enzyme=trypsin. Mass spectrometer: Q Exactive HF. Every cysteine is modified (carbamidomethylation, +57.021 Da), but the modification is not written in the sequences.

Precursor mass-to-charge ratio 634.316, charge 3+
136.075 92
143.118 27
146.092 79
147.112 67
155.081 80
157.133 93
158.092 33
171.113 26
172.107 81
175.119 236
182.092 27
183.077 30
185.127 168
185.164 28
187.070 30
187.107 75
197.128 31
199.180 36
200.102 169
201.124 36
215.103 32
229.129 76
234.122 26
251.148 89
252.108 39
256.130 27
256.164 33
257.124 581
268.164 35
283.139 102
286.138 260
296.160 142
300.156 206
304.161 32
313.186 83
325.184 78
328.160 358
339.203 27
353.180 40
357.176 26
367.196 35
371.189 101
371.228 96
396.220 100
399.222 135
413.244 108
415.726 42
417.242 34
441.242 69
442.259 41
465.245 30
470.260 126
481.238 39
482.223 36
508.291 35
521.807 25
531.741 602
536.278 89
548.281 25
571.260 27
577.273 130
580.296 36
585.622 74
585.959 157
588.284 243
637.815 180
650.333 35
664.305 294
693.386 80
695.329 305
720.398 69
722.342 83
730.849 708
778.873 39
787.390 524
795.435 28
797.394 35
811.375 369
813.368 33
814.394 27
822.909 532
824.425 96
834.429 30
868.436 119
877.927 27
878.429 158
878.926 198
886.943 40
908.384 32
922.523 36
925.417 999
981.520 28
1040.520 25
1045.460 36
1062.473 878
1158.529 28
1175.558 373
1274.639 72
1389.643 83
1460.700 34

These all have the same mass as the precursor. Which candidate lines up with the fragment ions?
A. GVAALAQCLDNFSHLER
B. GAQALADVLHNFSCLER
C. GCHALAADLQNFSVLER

The answer is B, GAQALADVLHNFSCLER.

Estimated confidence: confident, 99%
Fragment assignments: internal-AL-CO 157.133, y1-NH3 158.092, internal-AQ-CO 172.107, y1 175.119, internal-AL 185.127, internal-AD 187.070, internal-DV-CO 187.107, internal-AQ 200.102, internal-DV 215.103, a3 229.129, internal-LH 251.148, internal-HN 252.108, internal-ALA 256.164, b3 257.124, internal-LAD 300.156, y2 304.161, internal-QAL 313.186, b4 328.160, internal-ALAD 371.189, y3 417.242, b5 441.242, internal-DVLH 465.245, y8++ 531.741, y4 577.273, y9++ 588.284, y10++ 637.815, y5 664.305, y11++ 695.329, y12-NH3++ 722.342, y12++ 730.849, y13-NH3++ 778.873, y13++ 787.390, y6 811.375, y14-NH3++ 814.394, y14++ 822.909, y15-H2O++ 877.927, y15-NH3++ 878.429, y15-NH3++ 13C 878.926, y15++ 886.943, y7-NH3 908.384, y7 925.417, y8-NH3 1045.460, y8 1062.473, y9-NH3 1158.529, y9 1175.558, y10 1274.639, y11 1389.643, y12 1460.700
Probably co-isolated: GDLIAYIESASK [z=2] - y1 147.112, b3 286.138, b4 399.222, b5 470.260, y8 868.436, y9 981.520